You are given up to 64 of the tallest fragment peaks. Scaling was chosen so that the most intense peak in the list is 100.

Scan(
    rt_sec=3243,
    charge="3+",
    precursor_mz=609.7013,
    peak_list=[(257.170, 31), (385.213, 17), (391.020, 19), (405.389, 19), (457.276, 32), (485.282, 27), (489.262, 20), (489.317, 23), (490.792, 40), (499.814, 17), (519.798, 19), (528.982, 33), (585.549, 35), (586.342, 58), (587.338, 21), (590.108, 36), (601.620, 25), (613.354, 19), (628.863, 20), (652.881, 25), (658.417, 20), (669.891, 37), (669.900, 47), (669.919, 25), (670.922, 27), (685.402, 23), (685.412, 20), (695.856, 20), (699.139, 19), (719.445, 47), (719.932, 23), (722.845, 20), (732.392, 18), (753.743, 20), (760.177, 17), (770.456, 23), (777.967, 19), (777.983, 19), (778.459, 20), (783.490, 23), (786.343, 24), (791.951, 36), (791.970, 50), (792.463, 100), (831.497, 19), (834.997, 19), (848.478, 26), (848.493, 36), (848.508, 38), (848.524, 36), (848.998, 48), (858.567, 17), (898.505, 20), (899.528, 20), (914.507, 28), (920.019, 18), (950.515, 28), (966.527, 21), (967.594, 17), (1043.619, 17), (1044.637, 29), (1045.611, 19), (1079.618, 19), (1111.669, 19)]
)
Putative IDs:
* MKNIVVVEGVRIPFLL | high
Molecular formula: C86H147N21O20S
Calculated monoisotopic mass: 1826.0852 Da
Intensity explained: 19%
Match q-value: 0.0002
Protein match: Trifunctional enzyme subunit beta, mitochondrial (Hadhb, Q99JY0)
Protein's organism: Mus musculus
Order not shown by the fragments: K2-I4, E8-R11, P13-F14
Fragment ions:
y4	489.317
y9	1043.619
y12++ +VVV	670.922
y15++ +KNI	848.524
b5	586.342
b6 +V	685.402
b11++	613.354
b12++ +I	669.900
b14++ +PF	791.951
b15++ +L	848.508

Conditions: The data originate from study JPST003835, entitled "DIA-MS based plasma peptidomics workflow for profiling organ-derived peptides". organism=Mus musculus. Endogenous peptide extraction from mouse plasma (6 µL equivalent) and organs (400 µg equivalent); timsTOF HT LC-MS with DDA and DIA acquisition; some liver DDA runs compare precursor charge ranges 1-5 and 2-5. Experimental condition: material: liver; extract: endogenous peptide extract. No protease step here; the peptides were measured undigested. For these measurements the instrument was timsTOF HT.